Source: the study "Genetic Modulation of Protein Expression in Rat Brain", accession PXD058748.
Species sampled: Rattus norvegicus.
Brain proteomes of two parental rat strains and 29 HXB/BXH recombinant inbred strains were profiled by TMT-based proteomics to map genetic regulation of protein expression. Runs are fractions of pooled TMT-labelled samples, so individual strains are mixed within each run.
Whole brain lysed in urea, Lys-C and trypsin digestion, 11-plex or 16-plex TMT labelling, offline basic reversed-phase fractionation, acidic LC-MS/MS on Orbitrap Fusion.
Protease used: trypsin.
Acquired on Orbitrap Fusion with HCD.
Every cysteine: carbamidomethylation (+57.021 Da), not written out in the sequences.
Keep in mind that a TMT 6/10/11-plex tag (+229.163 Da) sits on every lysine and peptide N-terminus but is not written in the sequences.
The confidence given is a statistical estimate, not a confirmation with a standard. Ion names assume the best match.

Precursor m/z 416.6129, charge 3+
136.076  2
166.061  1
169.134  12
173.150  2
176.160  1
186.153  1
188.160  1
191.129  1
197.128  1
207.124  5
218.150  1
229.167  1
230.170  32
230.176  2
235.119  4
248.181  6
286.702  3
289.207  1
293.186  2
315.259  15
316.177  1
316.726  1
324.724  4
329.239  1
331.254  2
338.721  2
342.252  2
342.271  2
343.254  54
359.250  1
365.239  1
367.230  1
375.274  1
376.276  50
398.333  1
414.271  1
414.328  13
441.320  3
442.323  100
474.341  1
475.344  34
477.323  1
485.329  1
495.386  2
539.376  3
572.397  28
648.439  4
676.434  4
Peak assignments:
169.134 internal VP-CO
197.128 internal VP
207.124 internal PH-CO
230.170 whole tag
235.119 internal PH
286.702 y3++
315.259 a1
338.721 b4++
343.254 b1
359.250 y1-NH3
376.276 y1
414.328 a2
442.323 b2
475.344 y2
539.376 b3
572.397 y3
648.439 a4
676.434 b4
Leading candidate: LVPHPVK (98%)
Modifications: only the fixed ones
Theoretical neutral mass: 1246.8167 Da
Precursor error: +0.1 ppm
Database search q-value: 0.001
Residues the ladder does not order: none